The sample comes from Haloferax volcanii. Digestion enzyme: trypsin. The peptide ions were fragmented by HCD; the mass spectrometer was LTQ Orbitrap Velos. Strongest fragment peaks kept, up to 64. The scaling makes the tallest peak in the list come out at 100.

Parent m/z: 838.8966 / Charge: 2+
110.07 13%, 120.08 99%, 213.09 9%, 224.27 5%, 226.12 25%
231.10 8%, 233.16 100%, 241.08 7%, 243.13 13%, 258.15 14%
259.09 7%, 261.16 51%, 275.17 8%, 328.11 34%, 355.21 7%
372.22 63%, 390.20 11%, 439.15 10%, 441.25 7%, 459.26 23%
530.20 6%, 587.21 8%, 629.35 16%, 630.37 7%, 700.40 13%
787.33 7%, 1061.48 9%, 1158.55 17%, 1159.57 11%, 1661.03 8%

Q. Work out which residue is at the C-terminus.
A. Lysine [K].

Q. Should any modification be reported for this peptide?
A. No, none to report.

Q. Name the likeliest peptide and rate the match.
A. FLEEPDDMAGLSPQK
Conf.: very strong

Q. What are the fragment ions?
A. 120.08 is Imm-F, 213.09 is internal PD, 226.12 is internal PQ, 231.10 is internal EE-CO, 233.16 is a2, 241.08 is internal EE-H2O, 243.13 is internal LE, 258.15 is y2-NH3, 259.09 is internal EE, 261.16 is b2, 275.17 is y2, 328.11 is internal PDD, 372.22 is y3, 390.20 is b3, 441.25 is y4-H2O, 459.26 is y4, 587.21 is internal PDDMAG, 700.40 is y7, 1158.55 is y11

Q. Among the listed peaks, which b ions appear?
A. b2 and b3.